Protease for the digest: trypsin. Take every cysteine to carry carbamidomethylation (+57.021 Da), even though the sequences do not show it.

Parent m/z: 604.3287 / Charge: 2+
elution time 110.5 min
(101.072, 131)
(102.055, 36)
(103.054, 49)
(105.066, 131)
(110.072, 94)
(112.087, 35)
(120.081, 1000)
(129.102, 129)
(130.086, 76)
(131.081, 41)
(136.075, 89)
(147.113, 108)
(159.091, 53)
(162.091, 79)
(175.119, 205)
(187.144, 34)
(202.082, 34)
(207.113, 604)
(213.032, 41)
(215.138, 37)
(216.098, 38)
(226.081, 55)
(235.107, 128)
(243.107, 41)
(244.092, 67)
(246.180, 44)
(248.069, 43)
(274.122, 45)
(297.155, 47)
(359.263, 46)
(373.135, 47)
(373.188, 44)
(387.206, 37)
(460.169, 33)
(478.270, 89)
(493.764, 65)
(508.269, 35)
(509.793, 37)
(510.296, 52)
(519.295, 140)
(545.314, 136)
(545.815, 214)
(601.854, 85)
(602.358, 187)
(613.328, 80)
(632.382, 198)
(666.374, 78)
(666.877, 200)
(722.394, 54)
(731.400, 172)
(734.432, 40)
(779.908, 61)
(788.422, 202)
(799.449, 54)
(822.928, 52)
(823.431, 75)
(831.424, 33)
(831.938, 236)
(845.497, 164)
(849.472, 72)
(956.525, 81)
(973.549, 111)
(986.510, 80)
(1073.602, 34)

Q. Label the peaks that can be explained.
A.
147.113: y1
246.180: y2
359.263: y3
519.295: y4
632.382: y5
845.497: y7
973.549: y8
235.107: b2
129.102: y1-H2O
130.086: y1-NH3
956.525: y8-NH3
207.113: a2
373.188: internal VLC
387.206: internal LCL
101.072: imm. Q
120.081: imm. F

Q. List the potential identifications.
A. SFQNVLCLVK
Confidence: 0.99
Other contenders: none

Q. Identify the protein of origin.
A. Somatostatin receptor type 2 (Sstr2, P30875), residues 322 to 331.

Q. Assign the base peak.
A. At m/z 120.081: imm. F, corresponding to the immonium ion of phenylalanine.

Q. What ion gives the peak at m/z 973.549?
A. The ion at m/z 973.549 is y8, corresponding to the last 8 residues (QNVLCLVK), charge 1+.